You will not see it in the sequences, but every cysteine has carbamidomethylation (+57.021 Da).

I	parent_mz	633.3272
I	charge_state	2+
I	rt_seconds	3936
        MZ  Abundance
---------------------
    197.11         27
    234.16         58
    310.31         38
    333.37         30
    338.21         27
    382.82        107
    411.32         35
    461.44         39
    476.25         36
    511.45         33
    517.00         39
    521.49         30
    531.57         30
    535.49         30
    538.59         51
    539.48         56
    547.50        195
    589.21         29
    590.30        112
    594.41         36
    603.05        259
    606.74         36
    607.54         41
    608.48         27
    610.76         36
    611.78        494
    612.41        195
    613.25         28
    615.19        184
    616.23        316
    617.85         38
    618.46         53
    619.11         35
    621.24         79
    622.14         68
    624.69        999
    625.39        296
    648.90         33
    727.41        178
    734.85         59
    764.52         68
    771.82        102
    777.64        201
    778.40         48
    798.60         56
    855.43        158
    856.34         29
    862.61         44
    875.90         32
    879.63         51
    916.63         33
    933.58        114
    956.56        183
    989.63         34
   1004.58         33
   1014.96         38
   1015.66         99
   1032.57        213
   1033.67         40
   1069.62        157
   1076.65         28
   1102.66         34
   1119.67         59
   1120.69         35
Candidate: [+43.0058]-ETLDRFGAVSK
Confidence: 0.90
Alternatives: none
Calculated mass: 1264.6412 Da
Mass error: -1.0 ppm
Intensity explained: 36%
Backbone bonds with an ion: 7 of 10
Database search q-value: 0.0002
From protein: Putative competence-damage inducible protein (cinA, P46323)
Location: 324-334
Organism: Bacillus subtilis
Measured neutral mass: 1264.640 Da
Residues whose order the peaks leave open: T2-L3, R5-F6, G7-A8
Marked peaks:
624.69 p-H2O^2
1032.57 b9
547.50 y10^2
933.58 b8
590.30 y6-H2O
382.82 y7^2
1015.66 b9-NH3
764.52 y7
1119.67 b10
234.16 y2
879.63 y8
1033.67 b9 13C
461.44 y5
1120.69 b10 13C
1102.66 b10-NH3
1004.58 a9
333.37 y3
1076.65 y10-NH3

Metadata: The sample derives from Bacillus subtilis subsp. subtilis str. 168. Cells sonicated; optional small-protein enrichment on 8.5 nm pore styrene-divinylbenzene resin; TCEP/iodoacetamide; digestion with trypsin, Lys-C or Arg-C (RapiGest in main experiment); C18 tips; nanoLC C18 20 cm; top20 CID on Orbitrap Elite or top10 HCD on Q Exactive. Sample details: strain: 168 trp+; material: cells; extract: Lys-C digest; method: LTQ Orbitrap Elite, CID. Digestion protease: trypsin. The data were collected using CID fragmentation. Fragment tolerance: 0.5 m/z.